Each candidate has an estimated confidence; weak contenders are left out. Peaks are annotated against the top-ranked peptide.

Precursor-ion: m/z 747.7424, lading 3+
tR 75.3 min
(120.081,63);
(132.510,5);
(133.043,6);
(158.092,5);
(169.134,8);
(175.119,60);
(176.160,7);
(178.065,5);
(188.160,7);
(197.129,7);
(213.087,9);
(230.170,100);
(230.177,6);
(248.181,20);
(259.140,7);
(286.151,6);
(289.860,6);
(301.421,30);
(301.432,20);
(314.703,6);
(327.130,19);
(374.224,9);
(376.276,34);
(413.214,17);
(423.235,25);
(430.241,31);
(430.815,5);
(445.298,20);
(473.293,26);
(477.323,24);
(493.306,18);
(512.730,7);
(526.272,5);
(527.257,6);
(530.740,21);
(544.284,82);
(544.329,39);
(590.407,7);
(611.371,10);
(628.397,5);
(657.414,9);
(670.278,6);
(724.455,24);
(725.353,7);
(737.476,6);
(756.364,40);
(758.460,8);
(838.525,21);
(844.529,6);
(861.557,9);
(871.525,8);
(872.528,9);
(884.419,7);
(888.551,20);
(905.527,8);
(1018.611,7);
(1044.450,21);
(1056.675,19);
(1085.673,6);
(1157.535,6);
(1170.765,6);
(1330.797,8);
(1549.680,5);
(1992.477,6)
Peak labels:
- y1, 175.119
- y4, 430.241
- y5, 544.284
- y7, 756.364
- y8, 884.419
- y9, 1044.450
- y10, 1157.535
- b3, 628.397
- b3(2+), 314.703
- b5, 888.551
- b6(2+), 493.306
- y1-17, 158.092
- y4-17, 413.214
- y5-18, 526.272
- y5-17, 527.257
- b3-17, 611.371
- b4-17, 724.455
- b5-17, 871.525
- internal PV-28, 169.134
- internal PV, 197.129
- internal PD, 213.087
- internal RE, 286.151
- internal PDN, 327.130
- imm. F, 120.081
- imm. C(cam), 133.043
- cleaved tag, 230.170
Best candidate: (+229.16)-LRELFPVLC(+57.02)QPDNPSAR
ID confidence: almost certain
Formula: C96[13C]4H162N27[15N]O28S
Theoretical neutral mass: 2240.1939 Da
Precursor error: +5.1 ppm
From protein: ATP-dependent RNA helicase DHX8 (Dhx8, A2A4P0)
Residues: 115-131
Taxon: Mus musculus
Neutral mass: 2240.205 Da
Stretches of unproven order: L1-E3, L4-F5, P11-D12, P14-A16
Looks chimeric with: (+229.16)-SGVAITFLTK(+229.16)/2 at m/z 747.97, with b2 374.224, y1 376.276, b3 473.293, y2 477.323, b4 544.329, y3 590.407, b5 657.414, y4 737.476, b6 758.460, y5 838.525, b7 905.527, b8 1018.611

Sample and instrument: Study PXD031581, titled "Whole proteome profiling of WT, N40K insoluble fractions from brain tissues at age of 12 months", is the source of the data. This sample is of Mus musculus origin. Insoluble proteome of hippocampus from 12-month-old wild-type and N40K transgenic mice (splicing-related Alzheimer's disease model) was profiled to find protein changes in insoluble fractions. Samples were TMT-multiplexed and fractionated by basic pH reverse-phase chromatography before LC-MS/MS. Experimental condition: run type: fraction series; material: hippocampus; time: 12 months of age; extract: RIPA-insoluble fraction (8 M urea, 2% SDS); tmt mix: wild type and N40K transgenic; fraction: 36. Digestion: trypsin. Instrument used: Q Exactive HF. Fragmentation used: HCD.